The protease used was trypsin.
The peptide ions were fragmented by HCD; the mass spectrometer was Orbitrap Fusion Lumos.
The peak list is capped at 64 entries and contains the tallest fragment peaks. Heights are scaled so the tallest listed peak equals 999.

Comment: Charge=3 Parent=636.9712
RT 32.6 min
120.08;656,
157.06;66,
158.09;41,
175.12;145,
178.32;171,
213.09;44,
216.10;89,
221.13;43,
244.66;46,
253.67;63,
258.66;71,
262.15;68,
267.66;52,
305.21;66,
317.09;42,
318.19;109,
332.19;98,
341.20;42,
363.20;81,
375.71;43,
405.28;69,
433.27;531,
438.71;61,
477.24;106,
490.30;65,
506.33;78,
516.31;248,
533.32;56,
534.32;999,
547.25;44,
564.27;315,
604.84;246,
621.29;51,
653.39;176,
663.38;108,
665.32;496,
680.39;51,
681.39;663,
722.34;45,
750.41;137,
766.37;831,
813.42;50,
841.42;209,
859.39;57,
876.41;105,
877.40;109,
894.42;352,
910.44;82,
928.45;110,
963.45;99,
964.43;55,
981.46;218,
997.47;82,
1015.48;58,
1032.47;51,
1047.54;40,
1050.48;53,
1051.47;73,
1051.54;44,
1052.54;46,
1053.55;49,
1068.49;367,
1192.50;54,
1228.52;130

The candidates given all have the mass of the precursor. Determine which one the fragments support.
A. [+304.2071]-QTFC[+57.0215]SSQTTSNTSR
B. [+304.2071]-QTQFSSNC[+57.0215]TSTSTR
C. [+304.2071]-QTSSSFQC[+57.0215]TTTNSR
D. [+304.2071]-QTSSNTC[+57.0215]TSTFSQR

Select A ([+304.2071]-QTFC[+57.0215]SSQTTSNTSR). The matched b and y ions number 17 for A, 4 for B, 5 for C and 3 for D.

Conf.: confident
Fragment assignments:
m/z 120.08: F immonium
m/z 158.09: y1-NH3+
m/z 175.12: y1+
m/z 216.10: SQ internal
m/z 262.15: y2+
m/z 305.21: tag ion
m/z 363.20: y3+
m/z 405.28: a1+
m/z 433.27: b1+
m/z 438.71: y8-H2O++
m/z 477.24: y4+
m/z 506.33: a2+
m/z 516.31: b2-H2O+
m/z 534.32: b2+
m/z 547.25: y5-NH3+
m/z 564.27: y5+
m/z 653.39: a3+
m/z 663.38: b3-H2O+
m/z 665.32: y6+
m/z 681.39: b3+
m/z 766.37: y7+
m/z 813.42: a4+
m/z 841.42: b4+
m/z 876.41: y8-H2O+
m/z 877.40: y8-NH3+
m/z 894.42: y8+
m/z 910.44: b5-H2O+
m/z 928.45: b5+
m/z 963.45: y9-H2O+
m/z 964.43: y9-NH3+
m/z 981.46: y9+
m/z 997.47: b6-H2O+
m/z 1015.48: b6+
m/z 1050.48: y10-H2O+
m/z 1051.47: y10-NH3+
m/z 1068.49: y10+
m/z 1228.52: y11+